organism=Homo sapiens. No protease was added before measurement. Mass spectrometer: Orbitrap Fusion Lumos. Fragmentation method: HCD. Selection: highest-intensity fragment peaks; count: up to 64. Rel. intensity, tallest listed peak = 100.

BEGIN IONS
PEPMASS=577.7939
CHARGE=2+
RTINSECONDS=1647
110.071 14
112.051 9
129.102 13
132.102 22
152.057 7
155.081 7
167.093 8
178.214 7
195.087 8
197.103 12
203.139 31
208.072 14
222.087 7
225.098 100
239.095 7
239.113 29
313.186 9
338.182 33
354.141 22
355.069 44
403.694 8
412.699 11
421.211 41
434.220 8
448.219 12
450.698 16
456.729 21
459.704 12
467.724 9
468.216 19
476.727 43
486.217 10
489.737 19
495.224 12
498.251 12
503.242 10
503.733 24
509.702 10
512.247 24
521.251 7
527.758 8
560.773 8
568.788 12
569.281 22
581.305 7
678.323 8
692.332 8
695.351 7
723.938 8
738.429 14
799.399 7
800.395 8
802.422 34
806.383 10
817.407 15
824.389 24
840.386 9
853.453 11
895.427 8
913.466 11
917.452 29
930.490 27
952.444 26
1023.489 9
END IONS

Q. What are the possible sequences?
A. SHIKDNEQAL (near certain)

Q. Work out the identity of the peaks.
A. 110.071 [H immonium], 132.102 [y1], 197.103 [a2], 203.139 [y2], 225.098 [b2], 313.186 [y3-H2O], 338.182 [b3], 403.694 [b7-H2O²⁺], 412.699 [b7²⁺], 467.724 [b8-H2O²⁺], 468.216 [b8-NH3²⁺], 476.727 [b8²⁺], 503.242 [b9-H2O²⁺], 503.733 [b9-NH3²⁺], 512.247 [b9²⁺], 568.788 [parent-H2O²⁺], 569.281 [parent-NH3²⁺], 581.305 [b5], 678.323 [b6-NH3], 695.351 [b6], 799.399 [y7-H2O], 806.383 [b7-H2O], 817.407 [y7], 824.389 [b7], 913.466 [y8-NH3], 930.490 [y8], 952.444 [b8], 1023.489 [b9]

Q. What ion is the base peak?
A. Peak at m/z 225.098, assigned b2: the first 2 residues (SH), charge 1+.

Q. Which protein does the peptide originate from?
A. Mesoderm induction early response protein 1 (MIER1, Q8N108), residues 248 to 257.

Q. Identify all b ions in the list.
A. b2, b3, b5, b6, b7, b8 and b9.